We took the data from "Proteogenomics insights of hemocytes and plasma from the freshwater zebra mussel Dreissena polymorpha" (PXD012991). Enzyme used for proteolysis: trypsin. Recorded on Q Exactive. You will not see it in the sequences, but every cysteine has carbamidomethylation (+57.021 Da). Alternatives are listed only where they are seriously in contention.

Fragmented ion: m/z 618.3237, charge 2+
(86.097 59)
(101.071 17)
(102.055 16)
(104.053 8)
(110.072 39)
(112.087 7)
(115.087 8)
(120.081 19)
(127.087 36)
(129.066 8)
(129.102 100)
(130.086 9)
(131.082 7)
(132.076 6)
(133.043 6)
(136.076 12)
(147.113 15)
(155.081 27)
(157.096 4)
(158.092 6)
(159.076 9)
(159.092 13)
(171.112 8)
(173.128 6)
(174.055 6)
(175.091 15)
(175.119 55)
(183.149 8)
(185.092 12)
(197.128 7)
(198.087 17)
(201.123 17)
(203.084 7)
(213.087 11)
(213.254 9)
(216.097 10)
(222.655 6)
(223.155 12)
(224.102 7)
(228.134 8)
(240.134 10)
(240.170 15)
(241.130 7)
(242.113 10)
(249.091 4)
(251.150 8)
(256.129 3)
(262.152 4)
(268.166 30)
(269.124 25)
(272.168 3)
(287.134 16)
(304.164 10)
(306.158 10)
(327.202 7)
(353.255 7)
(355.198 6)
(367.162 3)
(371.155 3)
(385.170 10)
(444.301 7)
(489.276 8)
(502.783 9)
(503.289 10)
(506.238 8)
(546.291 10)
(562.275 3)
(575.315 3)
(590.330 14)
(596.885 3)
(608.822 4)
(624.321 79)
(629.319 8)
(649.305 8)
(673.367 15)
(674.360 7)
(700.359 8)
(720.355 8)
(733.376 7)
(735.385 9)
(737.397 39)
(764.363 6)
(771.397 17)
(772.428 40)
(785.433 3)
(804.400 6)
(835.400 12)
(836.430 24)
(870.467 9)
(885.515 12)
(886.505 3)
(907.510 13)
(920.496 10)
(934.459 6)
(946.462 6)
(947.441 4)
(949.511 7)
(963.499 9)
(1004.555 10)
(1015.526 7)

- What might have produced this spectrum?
    GASAIVM(ox)TGGLSR - very strong

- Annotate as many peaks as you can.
  175.119 [y1]; 262.152 [y2]; 489.276 [y5]; 590.330 [y6]; 836.430 [y8]; 949.511 [y9]; 129.066 [b2]; 216.097 [b3]; 287.134 [b4]; 804.400 [b9]; 158.092 [y1-NH3]; 673.367 [y7-CH4SO]; 772.428 [y8-CH4SO]; 885.515 [y9-CH4SO]; 198.087 [b3-H2O]; 269.124 [b4-H2O]; 101.071 [a2]; 228.134 [internal-GGL]; 86.097 [imm(L/I)]; 104.053 [imm(M)]; 112.087 [imm(R-NH3)]

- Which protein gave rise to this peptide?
  Uncharacterized protein (DPMN_114153, A0A9D4KIX5), residues 371 to 383 (not unique: other genes encoding it, 1).

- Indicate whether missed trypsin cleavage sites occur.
  There are none.

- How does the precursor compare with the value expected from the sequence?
  The deviation from the calculated m/z of 618.3243 is -0.9 ppm.

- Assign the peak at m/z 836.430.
  That's y8 at m/z 836.430, in other words the last 8 residues (VMTGGLSR), charge 1+.